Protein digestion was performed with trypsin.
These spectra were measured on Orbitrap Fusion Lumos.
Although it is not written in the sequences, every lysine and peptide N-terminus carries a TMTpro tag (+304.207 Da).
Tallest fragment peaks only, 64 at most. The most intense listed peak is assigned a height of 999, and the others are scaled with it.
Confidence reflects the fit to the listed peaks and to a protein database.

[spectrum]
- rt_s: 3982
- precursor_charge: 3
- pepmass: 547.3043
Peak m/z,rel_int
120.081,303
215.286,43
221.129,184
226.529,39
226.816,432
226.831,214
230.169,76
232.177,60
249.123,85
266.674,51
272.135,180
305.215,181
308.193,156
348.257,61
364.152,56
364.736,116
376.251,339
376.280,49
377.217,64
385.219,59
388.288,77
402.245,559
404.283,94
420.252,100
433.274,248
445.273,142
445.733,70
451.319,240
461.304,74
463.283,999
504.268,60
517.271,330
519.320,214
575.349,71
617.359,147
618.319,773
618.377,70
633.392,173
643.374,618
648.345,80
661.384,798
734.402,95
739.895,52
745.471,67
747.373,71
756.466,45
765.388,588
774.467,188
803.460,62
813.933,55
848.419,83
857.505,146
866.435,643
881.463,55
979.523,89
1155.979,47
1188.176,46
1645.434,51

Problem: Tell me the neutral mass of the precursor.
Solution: It is 1638.891 Da, since (m/z − 1.00728) × 3 gives that value.

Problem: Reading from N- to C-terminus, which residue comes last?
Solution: R = arginine.

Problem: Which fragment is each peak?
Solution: y3+ +INR at 402.245; y4+ +D at 517.271; y5+ +T at 618.319; y6+ +F at 765.388; y7+ +T at 866.435; y8+ +L at 979.523; b1+ +A at 376.251; b2+ +S at 463.283; b4+ +PT at 661.384; b5+ +L at 774.467; y2-NH3+ at 272.135; y3-NH3+ at 385.219; y6-H2O+ at 747.373; y7-H2O+ at 848.419; b2-H2O+ at 445.273; b4-H2O+ at 643.374; b6-H2O+ at 857.505; a1+ at 348.257; a4+ at 633.392; internal TF-CO at 221.129; internal TF at 249.123; internal FTD at 364.152; immonium F at 120.081; whole tag at 305.215

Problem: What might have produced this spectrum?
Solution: ASPTLTFTDINR
Est. probability: 99%
Could also be: none in contention

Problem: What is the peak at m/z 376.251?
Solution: m/z 376.251 is identified as b1+, representing the first residue (A), charge 1+.

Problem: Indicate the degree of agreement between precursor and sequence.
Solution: Calculated m/z: 547.3040; error: +0.5 ppm.